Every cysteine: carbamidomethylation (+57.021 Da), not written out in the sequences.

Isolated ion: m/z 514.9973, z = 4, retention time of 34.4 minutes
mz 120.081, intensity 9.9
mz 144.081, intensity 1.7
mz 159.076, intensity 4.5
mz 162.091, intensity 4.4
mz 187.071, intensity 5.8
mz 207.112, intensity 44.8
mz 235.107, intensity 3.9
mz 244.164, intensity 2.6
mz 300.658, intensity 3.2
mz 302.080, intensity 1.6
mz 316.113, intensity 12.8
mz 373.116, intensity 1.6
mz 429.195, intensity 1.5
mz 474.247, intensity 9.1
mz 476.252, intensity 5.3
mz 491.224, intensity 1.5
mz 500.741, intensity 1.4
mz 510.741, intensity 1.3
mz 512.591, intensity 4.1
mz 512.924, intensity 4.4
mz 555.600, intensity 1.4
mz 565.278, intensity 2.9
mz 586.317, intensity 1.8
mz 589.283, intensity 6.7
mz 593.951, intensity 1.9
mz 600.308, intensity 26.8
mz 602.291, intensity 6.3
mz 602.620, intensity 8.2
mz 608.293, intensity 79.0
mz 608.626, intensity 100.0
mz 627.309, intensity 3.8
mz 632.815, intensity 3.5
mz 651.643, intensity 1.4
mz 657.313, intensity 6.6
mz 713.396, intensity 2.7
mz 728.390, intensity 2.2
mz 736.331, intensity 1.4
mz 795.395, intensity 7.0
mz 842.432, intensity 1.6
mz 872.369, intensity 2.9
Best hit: SFGTEDRPTDRPAPPREE
Conf.: 99%
Modifications: none
Matched intensity: 75%
Backbone bonds with an ion: 10 of 17
Protein match: Protein LSM14 homolog B (LSM14B, Q9BX40)
Protein's organism: Homo sapiens
Measured neutral mass: 2055.960 Da
Annotated peaks: immonium F at 120.081; GT internal at 159.076; a_2 at 207.112; b_2 at 235.107; y_12³⁺ at 474.247; y_8²⁺ at 476.252; precursor-NH3⁴⁺ at 510.741; y_13³⁺ at 512.591; y_13³⁺+i at 512.924; y_14³⁺ at 555.600; y_15³⁺ at 589.283; y_16³⁺ at 608.293; y_16³⁺+i at 608.626; y_5 at 627.309; y_11²⁺ at 632.815; y_17³⁺ at 657.313; y_7 at 795.395

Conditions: Sample species: Homo sapiens. Fragmentation type: HCD.